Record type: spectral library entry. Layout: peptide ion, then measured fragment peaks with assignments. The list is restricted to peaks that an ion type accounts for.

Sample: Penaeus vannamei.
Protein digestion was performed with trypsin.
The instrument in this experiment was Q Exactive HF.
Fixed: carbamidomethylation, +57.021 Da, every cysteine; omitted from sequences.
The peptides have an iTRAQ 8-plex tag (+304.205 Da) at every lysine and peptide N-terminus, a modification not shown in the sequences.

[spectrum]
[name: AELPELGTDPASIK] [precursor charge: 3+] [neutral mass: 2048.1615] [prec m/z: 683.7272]
{141.103, 0.148} (int(PA-CO))
{169.097, 0.242} (int(PA))
{171.112, 0.078} (int(LG))
{199.107, 0.072} (int(PE-CO))
{213.086, 0.061} (int(DP))
{227.102, 0.255} (int(PE))
{238.118, 0.115} (int(PAS-H2O))
{256.125, 0.122} (int(PAS))
{305.209, 0.208} (tag ion)
{340.186, 0.083} (int(ELP))
{376.246, 0.228} (b1)
{387.188, 0.078} (int(LGTD))
{401.261, 0.093} (y5-H2O 2+)
{410.264, 0.352} (y5 2+)
{451.315, 0.920} (y1)
{505.289, 0.592} (b2)
{564.399, 0.329} (y2)
{590.376, 0.137} (a3)
{613.281, 0.091} (int(PELGTD))
{618.373, 1.000} (b3)
{651.432, 0.479} (y3)
{722.470, 0.182} (y4)
{816.473, 0.058} (a5)
{819.521, 0.554} (y5)
{844.469, 0.563} (b5)
{934.545, 0.051} (y6)
{957.558, 0.123} (b6)
{1014.568, 0.074} (b7)
{1230.648, 0.172} (b9)
Probability correct: 0.99

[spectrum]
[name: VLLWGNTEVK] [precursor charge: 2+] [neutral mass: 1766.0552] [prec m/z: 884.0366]
{376.286, 0.106} (a1)
{404.279, 1.000} (b1)
{451.317, 0.489} (y1)
{517.364, 0.647} (b2)
{550.387, 0.146} (y2)
{630.449, 0.424} (b3)
{816.522, 0.112} (b4)
{951.546, 0.168} (y6)
{1137.616, 0.118} (y7)
{1363.802, 0.093} (y9)
Probability correct: 0.99

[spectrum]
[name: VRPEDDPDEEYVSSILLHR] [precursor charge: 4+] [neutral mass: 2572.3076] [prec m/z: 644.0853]
{102.055, 0.187} (Imm-E)
{110.071, 0.101} (Imm-H)
{136.076, 0.919} (Imm-Y)
{175.119, 0.254} (y1)
{312.178, 0.081} (y2)
{425.261, 0.155} (y3)
{471.171, 0.079} (int(PDEE))
{508.769, 0.431} (b6 2+)
{538.347, 0.266} (y4)
{614.809, 0.440} (b8 2+)
{651.435, 0.129} (y5)
{679.329, 0.390} (b9 2+)
{738.468, 0.202} (y6)
{743.851, 1.000} (b10 2+)
{1016.522, 0.129} (b6)
Probability correct: 0.99